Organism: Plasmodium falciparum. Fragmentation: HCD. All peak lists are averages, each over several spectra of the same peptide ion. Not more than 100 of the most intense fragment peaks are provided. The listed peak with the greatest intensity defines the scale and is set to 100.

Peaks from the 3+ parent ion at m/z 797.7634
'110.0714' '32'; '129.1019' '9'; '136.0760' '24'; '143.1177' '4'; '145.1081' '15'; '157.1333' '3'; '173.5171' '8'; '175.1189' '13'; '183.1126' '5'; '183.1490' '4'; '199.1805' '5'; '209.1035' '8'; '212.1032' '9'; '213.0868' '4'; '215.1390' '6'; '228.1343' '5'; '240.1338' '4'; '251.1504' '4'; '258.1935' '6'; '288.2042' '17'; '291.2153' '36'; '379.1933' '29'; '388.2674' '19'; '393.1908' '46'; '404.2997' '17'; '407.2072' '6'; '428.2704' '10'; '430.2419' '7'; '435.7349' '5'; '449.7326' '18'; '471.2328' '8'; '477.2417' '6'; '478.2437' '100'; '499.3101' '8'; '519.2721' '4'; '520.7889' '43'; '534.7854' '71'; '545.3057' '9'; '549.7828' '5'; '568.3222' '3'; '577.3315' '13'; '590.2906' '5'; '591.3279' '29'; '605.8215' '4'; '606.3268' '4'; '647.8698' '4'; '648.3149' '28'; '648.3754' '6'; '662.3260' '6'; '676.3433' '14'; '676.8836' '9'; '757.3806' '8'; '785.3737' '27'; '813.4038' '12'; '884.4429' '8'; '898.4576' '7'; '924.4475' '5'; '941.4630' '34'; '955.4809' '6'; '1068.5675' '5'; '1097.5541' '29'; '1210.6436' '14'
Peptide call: [iTRAQ4plex]-TLC[Carbamidomethyl]EHIGLLLGVGAHMQELR
Confidence in the match: 99%
Lower-ranked matches: -
Chemical formula: C101[13C]3H175N30[15N]O29S2
Calculated monoisotopic mass: 2390.2684 Da
Ions assigned: b7^2 (478.2437) | b8^2 (534.7854) | b5^2 (393.1908) | y8 (941.4630) | immonium H (110.0714) | y10 (1097.5541) | b9^2 (591.3279) | b4 (648.3149) | b5 (785.3737) | b6^2 (449.7326) | y2 (288.2042) | cleaved tag (145.1081) | y5 (676.3433) | y11 (1210.6436) | y1 (175.1189) | y6 (813.4038) | y4 (545.3057) | y8^2 (471.2328) | y7 (884.4429) | internal-AH (209.1035) | a5 (757.3806) | b6 (898.4576) | b7 (955.4809) | y6^2 (407.2072) | b10^2 M+1 (648.3754) | internal-VGA (228.1343) | b8 (1068.5675) | y11^2 M+1 (606.3268) | b10^2 (647.8698) | y11^2 (605.8215) | b3 (519.2721) | internal-HI (251.1504)